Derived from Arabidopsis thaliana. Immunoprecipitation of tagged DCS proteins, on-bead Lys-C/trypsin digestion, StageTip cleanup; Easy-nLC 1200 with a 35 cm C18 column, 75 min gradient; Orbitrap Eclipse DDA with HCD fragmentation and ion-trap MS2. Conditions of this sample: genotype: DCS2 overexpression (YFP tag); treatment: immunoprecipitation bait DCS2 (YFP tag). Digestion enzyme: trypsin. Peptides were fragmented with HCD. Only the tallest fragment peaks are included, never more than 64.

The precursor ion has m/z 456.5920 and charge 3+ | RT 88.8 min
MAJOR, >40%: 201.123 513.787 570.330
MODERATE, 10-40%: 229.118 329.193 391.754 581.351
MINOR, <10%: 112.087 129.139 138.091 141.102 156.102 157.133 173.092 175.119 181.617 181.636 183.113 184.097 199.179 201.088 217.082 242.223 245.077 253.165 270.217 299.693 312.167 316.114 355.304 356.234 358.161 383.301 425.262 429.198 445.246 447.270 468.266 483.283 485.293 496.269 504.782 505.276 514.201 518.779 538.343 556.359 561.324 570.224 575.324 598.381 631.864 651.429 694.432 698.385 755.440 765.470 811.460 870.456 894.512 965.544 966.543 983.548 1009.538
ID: DLLDEALLRPGR
Estimated confidence: firm, 99%
Elemental formula: C59H102N18O19
Theoretical neutral mass: 1366.7569 Da
Mass error: -2.0 ppm
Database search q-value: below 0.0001
Precursor neutral mass: 1366.754 Da
Order taken from the database: D1-L2, D4-E5, P10-G11
Ion assignments: immonium R-NH3 112.087 | EA-CO internal 173.092 | y1 175.119 | EA internal 201.088 | a2 201.123 | DE-CO internal 217.082 | b2 229.118 | DE internal 245.077 | y5++ 299.693 | y3-NH3 312.167 | DEA internal 316.114 | y3 329.193 | y6++ 356.234 | LDE internal 358.161 | y7++ 391.754 | LDEA internal 429.198 | y8-H2O++ 447.270 | y4-NH3 468.266 | y4 485.293 | y9-H2O++ 504.782 | y9-NH3++ 505.276 | y9++ 513.787 | y10-H2O++ 561.324 | y10++ 570.330 | y5-NH3 581.351 | y5 598.381 | y6-NH3 694.432 | y7-NH3 765.470 | y8-NH3 894.512 | y9-NH3 1009.538